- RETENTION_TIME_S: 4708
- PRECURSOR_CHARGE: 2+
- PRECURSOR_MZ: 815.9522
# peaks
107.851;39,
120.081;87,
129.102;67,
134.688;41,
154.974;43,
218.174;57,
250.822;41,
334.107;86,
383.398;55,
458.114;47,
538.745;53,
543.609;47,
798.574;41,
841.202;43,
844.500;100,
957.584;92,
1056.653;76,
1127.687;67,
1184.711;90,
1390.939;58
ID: MSDLGAVISLLLWGR (0.90)
Mods: none
Precursor mass error: -0.9 ppm
Bonds covered: 6 of 14
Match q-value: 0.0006
Source protein: Haptoglobin-related protein (HPR, P00739)
Protein's organism: Homo sapiens
Order taken from the database: M1-D3, S9-R15
Explained peaks: 844.50 [y7] | 957.58 [y8] | 1184.71 [y11] | 334.11 [b3] | 1056.65 [y9] | 1127.69 [y10]

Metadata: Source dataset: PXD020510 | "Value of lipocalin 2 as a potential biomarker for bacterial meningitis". Sample: Homo sapiens. Sample details: material: cerebrospinal fluid. Proteins were proteolysed with trypsin. The measurements were made on Q Exactive HF.